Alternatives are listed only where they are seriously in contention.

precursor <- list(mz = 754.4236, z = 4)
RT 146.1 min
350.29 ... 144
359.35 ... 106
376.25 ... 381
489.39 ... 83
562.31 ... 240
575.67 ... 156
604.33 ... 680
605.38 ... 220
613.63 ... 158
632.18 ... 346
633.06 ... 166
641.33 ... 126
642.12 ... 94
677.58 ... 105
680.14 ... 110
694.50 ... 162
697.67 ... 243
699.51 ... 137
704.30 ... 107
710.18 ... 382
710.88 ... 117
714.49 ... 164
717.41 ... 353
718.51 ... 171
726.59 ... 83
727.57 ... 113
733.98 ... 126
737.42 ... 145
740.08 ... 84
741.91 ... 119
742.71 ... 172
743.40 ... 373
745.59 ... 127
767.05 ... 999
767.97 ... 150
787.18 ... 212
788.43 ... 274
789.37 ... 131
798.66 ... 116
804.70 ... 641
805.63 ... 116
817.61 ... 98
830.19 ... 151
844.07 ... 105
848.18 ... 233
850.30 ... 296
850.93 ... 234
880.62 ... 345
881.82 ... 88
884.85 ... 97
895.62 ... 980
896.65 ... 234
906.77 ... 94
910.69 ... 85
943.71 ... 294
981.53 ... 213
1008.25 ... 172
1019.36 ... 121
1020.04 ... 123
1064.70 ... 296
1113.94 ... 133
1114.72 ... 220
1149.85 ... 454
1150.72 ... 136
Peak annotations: y1 +K[TMT6plex] (376.25); y2 +C[Nethylmaleimide] (604.33); y3 +L (717.41); y4 +A (788.43); y10++ (741.91); y11++ +L (798.66); y15++ (1020.04); b10++ (710.18); b11++ +L (767.05); b12++ +T (817.61); b13++ +R (895.62); b15++ +PQ (1008.25); b16++ +L (1064.70); b18++ +VA (1149.85); y2 M+1 (605.38); y3 M+1 (718.51); y4 M+1 (789.37)
Match: [TMT6plex]-LFEDELTLDNLTRPQLVALC[Nethylmaleimide]K[TMT6plex]
Est. probability: 0.99
PTMs: a TMT 6/10/11-plex tag on the N-terminus, N-ethylmaleimide on C20 and a TMT 6/10/11-plex tag on K21 | Elemental formula: C130[13C]8H226N30[15N]2O40S | Precursor mass error: +3.0 ppm | Cleavages seen: 11 of 20

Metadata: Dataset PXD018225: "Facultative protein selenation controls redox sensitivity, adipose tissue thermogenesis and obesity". The sample material stems from Mus musculus. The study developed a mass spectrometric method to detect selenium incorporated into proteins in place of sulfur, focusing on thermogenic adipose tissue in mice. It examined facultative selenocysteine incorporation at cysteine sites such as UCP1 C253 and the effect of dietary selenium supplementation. Proteins were cut into peptides with trypsin. Mass spectrometer: LTQ Orbitrap Velos. Fragmentation method: CID. Fragment tolerance: 0.5 m/z.